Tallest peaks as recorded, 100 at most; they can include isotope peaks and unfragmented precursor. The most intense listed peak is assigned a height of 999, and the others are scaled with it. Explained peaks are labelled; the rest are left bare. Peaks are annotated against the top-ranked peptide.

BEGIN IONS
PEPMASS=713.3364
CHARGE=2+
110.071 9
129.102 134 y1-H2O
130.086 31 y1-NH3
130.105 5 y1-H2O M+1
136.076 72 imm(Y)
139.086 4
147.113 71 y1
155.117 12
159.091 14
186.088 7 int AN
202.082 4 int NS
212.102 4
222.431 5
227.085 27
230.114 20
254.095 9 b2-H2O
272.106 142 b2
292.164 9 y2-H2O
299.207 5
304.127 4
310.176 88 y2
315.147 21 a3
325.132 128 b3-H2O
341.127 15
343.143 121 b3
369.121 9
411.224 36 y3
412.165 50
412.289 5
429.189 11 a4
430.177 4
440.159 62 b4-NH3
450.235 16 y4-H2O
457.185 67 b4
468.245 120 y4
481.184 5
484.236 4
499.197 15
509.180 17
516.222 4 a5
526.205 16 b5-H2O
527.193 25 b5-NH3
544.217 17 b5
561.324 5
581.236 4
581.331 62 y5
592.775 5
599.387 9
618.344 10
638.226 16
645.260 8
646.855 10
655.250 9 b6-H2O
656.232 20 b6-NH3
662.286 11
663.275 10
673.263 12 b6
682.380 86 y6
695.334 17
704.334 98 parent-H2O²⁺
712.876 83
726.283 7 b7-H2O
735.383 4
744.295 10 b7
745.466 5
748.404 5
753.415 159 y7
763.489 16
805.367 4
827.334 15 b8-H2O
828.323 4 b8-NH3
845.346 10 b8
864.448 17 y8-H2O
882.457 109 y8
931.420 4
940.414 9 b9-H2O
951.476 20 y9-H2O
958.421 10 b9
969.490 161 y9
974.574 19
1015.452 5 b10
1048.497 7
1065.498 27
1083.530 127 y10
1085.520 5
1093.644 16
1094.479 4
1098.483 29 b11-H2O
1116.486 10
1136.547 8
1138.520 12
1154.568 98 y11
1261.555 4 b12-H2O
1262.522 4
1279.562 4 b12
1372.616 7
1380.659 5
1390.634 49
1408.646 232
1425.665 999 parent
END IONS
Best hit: C[Pyro-carbamidomethyl]KANSEATLGTYK [moderate]

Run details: The sample was sourced from Arabidopsis thaliana. The protease used was trypsin. The experiment used Q Exactive HF as its mass spectrometer. Charge deconvolution was applied to those fragments whose charge was readable.